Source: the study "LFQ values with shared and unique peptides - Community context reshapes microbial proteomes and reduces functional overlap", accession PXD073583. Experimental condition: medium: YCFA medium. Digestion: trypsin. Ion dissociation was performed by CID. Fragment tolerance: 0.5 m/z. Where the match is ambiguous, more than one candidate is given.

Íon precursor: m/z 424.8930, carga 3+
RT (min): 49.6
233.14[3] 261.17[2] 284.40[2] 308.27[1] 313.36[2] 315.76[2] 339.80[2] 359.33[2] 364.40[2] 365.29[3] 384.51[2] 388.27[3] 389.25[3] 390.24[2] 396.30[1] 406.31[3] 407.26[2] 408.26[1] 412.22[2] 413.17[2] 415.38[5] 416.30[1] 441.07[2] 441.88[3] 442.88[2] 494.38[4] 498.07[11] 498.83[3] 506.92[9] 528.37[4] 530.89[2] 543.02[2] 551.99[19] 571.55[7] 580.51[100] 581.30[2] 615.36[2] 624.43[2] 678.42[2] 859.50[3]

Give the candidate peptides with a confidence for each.
LGDKPFSYAFK (prob. 0.99)

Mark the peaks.
mz,ion
365.29,y3
528.37,y4
615.36,y5
859.50,y7
551.99,y9++
580.51,y10++

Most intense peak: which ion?
m/z 580.51 = y10++; the last 10 residues (GDKPFSYAFK), charge 2+.

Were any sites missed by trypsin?
Missed cleavages: none.

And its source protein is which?
Alpha-glucosidase (SAMN02745229_02844, A0A1M5ZZ77, Butyrivibrio fibrisolvens), residues 81 to 91.

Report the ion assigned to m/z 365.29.
mz=365.29; ion=y3; description=the last 3 residues (AFK), charge 1+